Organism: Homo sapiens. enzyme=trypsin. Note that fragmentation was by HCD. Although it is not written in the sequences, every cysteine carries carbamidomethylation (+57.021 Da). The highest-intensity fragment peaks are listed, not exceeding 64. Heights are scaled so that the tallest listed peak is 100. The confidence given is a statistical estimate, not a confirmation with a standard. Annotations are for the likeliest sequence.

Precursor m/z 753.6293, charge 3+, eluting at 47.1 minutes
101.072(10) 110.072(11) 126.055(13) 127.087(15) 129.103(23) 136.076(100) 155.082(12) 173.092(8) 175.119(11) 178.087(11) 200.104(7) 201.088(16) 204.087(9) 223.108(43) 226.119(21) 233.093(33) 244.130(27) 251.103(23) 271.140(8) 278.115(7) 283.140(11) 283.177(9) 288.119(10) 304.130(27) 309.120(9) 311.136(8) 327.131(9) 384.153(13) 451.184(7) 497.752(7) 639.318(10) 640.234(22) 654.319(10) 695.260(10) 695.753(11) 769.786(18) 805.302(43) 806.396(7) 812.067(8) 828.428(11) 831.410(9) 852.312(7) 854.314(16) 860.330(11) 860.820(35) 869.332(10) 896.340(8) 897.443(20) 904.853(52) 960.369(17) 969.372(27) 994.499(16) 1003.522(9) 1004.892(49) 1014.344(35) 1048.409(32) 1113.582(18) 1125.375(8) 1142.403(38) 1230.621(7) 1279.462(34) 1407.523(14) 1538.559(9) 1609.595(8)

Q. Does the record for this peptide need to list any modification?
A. Yes, namely deamidation on Q16.

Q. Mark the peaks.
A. 175.119 = y1, 854.314 = y6, 1014.344 = y7, 1142.403 = y8, 1279.462 = y9, 640.234 = y9^2, 1407.523 = y10, 1538.559 = y11, 769.786 = y11^2, 1609.595 = y12, 805.302 = y12^2, 869.332 = y13^2, 904.853 = y14^2, 969.372 = y15^2, 1004.892 = y16^2, 1048.409 = y17^2, 251.103 = b2, 451.184 = b4, 288.119 = y4-18^2, 1125.375 = y8-17, 695.260 = y10-18^2, 695.753 = y10-17^2, 860.330 = y13-18^2, 860.820 = y13-17^2, 896.340 = y14-17^2, 960.369 = y15-18^2, 233.093 = b2-18, 304.130 = b3-18, 223.108 = a2, 173.092 = int AE-28, 200.104 = int AQ, 201.088 = int AE, 271.140 = int AQA, 101.072 = Imm-Q, 110.072 = Imm-H, 136.076 = Imm-Y

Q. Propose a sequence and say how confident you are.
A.
#1 YSAEAQAMQHQCTCCQ[Deamidated]ER (prob. 99%)

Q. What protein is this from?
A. Mucin-5B (MUC5B, Q9HC84), residues 5691 to 5708.

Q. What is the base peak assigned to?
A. The annotation at m/z 136.076 is Imm-Y, which stands for the immonium ion of tyrosine.

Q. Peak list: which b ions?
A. b2 and b4.

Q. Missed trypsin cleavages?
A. Count: 0.